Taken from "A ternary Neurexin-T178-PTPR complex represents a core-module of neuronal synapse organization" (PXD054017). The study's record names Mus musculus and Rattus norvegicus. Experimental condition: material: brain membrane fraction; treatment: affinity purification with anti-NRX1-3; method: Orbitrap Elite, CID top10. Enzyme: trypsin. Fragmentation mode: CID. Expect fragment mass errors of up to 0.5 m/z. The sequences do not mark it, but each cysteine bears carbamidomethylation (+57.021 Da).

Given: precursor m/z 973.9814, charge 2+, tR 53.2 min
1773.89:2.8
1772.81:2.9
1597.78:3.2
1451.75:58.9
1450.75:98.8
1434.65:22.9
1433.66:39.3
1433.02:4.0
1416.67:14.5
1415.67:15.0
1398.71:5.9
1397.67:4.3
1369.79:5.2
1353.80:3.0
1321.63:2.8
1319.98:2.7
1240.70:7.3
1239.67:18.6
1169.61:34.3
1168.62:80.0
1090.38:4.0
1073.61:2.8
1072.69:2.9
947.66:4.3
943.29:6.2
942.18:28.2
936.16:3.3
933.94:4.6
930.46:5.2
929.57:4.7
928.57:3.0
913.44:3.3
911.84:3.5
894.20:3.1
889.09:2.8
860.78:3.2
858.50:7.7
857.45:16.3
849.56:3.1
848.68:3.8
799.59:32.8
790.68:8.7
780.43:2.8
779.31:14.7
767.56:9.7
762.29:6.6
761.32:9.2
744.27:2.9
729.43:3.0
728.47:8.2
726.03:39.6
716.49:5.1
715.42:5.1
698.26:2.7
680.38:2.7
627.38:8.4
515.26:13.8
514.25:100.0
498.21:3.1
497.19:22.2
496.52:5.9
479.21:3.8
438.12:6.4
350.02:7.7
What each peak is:
y4	514.25
y5	627.38
y6	728.47
y7	857.45
y10	1168.62
y11	1239.67
y12	1353.80
y13	1450.75
y13++	726.03
y14	1597.78
y14++	799.59
y16++	930.46
b3	350.02
b4	497.19
b7	779.31
b10	1090.38
b13	1433.66
b16	1772.81
y14-H2O++	790.68
b4-H2O	479.21
b7-H2O	761.32
b13-H2O	1415.67
a6	680.38
b4 isotope	498.21
y4 isotope	515.26
y6 isotope	729.43
b7 isotope	780.43
y10 isotope	1169.61
y11 isotope	1240.70
b13 isotope	1434.65
y13 isotope	1451.75
b16 isotope	1773.89
Hits: {"SYVM[Oxidation]PNAPVDETIPLER": "50%", "SYVM[Oxidation]PNAPVDETLPLER": "50%"}